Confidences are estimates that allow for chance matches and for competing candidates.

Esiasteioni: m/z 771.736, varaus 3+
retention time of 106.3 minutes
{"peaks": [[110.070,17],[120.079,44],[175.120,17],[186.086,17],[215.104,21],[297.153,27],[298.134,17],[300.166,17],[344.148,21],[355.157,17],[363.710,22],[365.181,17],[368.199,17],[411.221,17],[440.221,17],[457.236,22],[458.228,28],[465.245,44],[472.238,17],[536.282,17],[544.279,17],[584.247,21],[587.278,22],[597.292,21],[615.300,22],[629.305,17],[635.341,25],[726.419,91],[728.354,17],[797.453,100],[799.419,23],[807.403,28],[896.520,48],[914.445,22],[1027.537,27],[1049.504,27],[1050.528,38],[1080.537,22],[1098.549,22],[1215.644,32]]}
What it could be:
1. VDELSALDALAGDFVAPAQSVPK, probability 90%
Modified residues: none | Chemical formula: C103H165N25O35 | Calculated monoisotopic mass: 2312.1900 Da | Intensity explained: 46% | Residues whose order the peaks leave open: V1-D2, S5-A6, L7-A9, G12-F14, P17-K23
Peak annotations: immonium F (120.079), b2 (215.104), b3 (344.148), y7++ (363.710), b4 (457.236), b6-H2O (597.292), b6 (615.300), y7 (726.419), y8 (797.453), y9 (896.520), b9 (914.445), b10 (1027.537), y12 (1215.644)

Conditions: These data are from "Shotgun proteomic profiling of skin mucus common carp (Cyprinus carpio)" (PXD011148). Species: Cyprinus carpio. Sample conditions: material: skin mucus; treatment: non-exposed control; group: non-exposed control. The peptides result from digestion with trypsin. MS/MS acquired on TripleTOF 5600.